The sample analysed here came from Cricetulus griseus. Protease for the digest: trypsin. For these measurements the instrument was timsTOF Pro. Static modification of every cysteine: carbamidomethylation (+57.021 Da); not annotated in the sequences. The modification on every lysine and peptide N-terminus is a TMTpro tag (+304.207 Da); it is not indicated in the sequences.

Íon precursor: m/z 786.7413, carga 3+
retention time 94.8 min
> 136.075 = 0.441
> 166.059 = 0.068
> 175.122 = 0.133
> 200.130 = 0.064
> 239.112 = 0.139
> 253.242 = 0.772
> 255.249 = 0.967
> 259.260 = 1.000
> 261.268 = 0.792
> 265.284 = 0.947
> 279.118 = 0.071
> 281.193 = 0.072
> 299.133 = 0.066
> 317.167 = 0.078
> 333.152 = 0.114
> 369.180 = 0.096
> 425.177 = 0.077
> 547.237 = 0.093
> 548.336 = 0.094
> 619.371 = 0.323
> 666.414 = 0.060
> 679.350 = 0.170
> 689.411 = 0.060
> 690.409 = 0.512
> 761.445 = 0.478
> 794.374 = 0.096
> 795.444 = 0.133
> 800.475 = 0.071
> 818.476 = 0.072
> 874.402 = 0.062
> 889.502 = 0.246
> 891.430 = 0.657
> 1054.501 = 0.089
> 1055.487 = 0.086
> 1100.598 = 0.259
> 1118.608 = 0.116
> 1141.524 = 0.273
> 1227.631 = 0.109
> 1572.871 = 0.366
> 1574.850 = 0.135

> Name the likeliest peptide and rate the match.
VSGAAAQQTVSYPDNLNYR
P(correct): 99%

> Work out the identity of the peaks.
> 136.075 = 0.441 imm. Y
> 166.059 = 0.068 ?
> 175.122 = 0.133 ?
> 200.130 = 0.064 ?
> 239.112 = 0.139 ?
> 253.242 = 0.772 ?
> 255.249 = 0.967 ?
> 259.260 = 1.000 ?
> 261.268 = 0.792 ?
> 265.284 = 0.947 ?
> 279.118 = 0.071 ?
> 281.193 = 0.072 ?
> 299.133 = 0.066 ?
> 317.167 = 0.078 ?
> 333.152 = 0.114 ?
> 369.180 = 0.096 ?
> 425.177 = 0.077 ?
> 547.237 = 0.093 ?
> 548.336 = 0.094 b3
> 619.371 = 0.323 b4
> 666.414 = 0.060 ?
> 679.350 = 0.170 y5
> 689.411 = 0.060 ?
> 690.409 = 0.512 b5
> 761.445 = 0.478 b6
> 794.374 = 0.096 y6
> 795.444 = 0.133 ?
> 800.475 = 0.071 ?
> 818.476 = 0.072 ?
> 874.402 = 0.062 y7-NH3
> 889.502 = 0.246 b7
> 891.430 = 0.657 y7
> 1054.501 = 0.089 y8
> 1055.487 = 0.086 ?
> 1100.598 = 0.259 b9-H2O
> 1118.608 = 0.116 b9
> 1141.524 = 0.273 y9
> 1227.631 = 0.109 ?
> 1572.871 = 0.366 ?
> 1574.850 = 0.135 ?